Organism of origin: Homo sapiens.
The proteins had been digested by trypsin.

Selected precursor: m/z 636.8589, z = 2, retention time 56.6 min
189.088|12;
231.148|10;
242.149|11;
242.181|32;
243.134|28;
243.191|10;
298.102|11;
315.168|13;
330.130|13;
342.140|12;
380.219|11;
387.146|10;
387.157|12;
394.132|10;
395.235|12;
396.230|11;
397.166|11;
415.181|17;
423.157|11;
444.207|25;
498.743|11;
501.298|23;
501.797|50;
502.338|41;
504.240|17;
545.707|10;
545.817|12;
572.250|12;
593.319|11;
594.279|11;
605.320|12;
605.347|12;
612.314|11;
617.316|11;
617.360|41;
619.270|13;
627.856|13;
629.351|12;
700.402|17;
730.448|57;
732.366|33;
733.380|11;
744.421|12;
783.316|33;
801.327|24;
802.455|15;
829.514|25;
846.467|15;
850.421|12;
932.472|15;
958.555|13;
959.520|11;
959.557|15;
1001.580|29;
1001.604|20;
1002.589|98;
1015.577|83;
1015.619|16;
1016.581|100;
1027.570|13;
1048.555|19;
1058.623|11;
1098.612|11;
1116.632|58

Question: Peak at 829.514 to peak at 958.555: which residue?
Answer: The spacing of 129.041 matches glutamate (E), whose residue mass is 129.043.

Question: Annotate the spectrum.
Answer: 315.168 b3+, 444.207 b4+, 502.338 y4+, 617.360 y5+, 627.856 p-H2O++, 730.448 y6+, 829.514 y7+, 958.555 y8+, 959.557 y8+ M+1, 1015.577 y9+, 1016.581 y9+ M+1, 1098.612 b10+, 1116.632 y10+

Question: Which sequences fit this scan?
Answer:
1) (cam)-VTGEVLDILTR [fairly confident, 90%]

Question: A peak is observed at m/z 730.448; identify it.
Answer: The ion y6+ gives the peak at m/z 730.448; it corresponds to the last 6 residues (LDILTR), charge 1+.

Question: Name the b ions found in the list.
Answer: b3, b4 and b10.

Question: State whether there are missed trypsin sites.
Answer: Missed cleavages: none.